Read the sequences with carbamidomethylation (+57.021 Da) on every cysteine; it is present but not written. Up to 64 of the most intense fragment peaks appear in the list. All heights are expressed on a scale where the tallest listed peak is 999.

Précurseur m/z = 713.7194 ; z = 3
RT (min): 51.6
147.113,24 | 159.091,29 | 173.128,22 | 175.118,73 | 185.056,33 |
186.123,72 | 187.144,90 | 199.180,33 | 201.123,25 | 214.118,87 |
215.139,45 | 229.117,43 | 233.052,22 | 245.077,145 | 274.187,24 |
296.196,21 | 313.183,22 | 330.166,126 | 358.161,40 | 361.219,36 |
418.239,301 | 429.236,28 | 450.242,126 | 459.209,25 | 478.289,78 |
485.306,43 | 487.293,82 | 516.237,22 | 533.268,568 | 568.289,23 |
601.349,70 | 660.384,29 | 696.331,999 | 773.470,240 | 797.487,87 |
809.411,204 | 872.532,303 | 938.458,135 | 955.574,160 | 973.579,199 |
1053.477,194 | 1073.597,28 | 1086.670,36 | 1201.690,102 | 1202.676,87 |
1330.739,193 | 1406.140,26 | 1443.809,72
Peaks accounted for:
175.118: y1
274.187: y2
361.219: y3
418.239: y4
533.268: y5
696.331: y6
809.411: y7
938.458: y8
1053.477: y9
214.118: b2
313.183: b3
450.242: b4
660.384: b6
773.470: b7
872.532: b8
973.579: b9
487.293: b9(2+)
1086.670: b10
1201.690: b11
601.349: b11(2+)
1330.739: b12
1443.809: b13
516.237: y5-NH3
955.574: b9-H2O
478.289: b9-H2O(2+)
186.123: a2
173.128: internal VT-CO
187.144: internal TL-CO
201.123: internal VT
215.139: internal TL
229.117: internal LD
245.077: internal DE
330.166: internal TLD
358.161: internal LDE
429.236: internal VTLD
459.209: internal TLDE
Putative peptide: NVVHPLLVTLDELYN[Deamidated]GSVR
Conf.: secure
Formula: C96H155N25O30 | Calculated monoisotopic mass: 2138.1372 Da | Mass error: -0.4 ppm | Explained intensity: 92% | Bond coverage: 16 of 18 | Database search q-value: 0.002 | Order taken from the database: N1-V2, P5-L6

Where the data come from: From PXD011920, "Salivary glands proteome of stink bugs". Peptides were generated by digestion with trypsin. Spectra from Q Exactive Plus.